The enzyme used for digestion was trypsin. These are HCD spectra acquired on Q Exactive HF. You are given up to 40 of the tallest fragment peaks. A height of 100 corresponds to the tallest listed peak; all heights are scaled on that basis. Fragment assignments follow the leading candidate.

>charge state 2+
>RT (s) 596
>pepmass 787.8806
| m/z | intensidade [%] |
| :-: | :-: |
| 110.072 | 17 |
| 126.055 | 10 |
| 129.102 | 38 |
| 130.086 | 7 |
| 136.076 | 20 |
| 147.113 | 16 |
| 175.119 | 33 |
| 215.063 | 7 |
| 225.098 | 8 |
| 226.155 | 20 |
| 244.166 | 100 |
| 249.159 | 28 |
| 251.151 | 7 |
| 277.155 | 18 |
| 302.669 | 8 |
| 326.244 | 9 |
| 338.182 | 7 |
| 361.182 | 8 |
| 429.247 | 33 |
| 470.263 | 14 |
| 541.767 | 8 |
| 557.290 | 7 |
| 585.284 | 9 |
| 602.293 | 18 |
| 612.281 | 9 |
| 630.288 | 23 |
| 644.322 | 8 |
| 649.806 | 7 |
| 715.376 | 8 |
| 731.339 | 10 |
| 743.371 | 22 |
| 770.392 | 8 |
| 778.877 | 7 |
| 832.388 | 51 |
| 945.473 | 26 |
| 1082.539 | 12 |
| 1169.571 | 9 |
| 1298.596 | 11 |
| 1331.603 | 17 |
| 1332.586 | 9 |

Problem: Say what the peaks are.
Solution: 147.11 -> y(1), 244.17 -> y(2), 470.26 -> y(4), 557.29 -> y(5), 644.32 -> y(6), 832.39 -> y(8), 945.47 -> y(9), 1082.54 -> y(10), 541.77 -> y(10)++, 1169.57 -> y(11), 585.28 -> y(11)++, 1298.60 -> y(12), 649.81 -> y(12)++, 731.34 -> y(13)++, 277.16 -> b(2), 630.29 -> b(5), 743.37 -> b(6), 1331.60 -> b(12), 129.10 -> y(1)-H2O, 130.09 -> y(1)-NH3, 226.16 -> y(2)-H2O, 612.28 -> b(5)-H2O, 249.16 -> a(2), 602.29 -> a(5), 715.38 -> a(6), 778.88 -> parent-H2O++, 225.10 -> internal SH, 251.15 -> internal HI, 338.18 -> internal SHI, 110.07 -> imm(H), 136.08 -> imm(Y)

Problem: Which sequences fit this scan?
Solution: IYESHIGMSSPEPK
Estimated confidence: 99%

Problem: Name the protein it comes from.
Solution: 1,4-alpha-glucan branching enzyme (LOC100831694, A0A0Q3I8Q1), residues 321 to 334.

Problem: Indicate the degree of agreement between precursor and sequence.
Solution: The theoretical value, m/z 787.8796, yields a relative error of +1.3 ppm.

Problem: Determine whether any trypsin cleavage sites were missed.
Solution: There are none.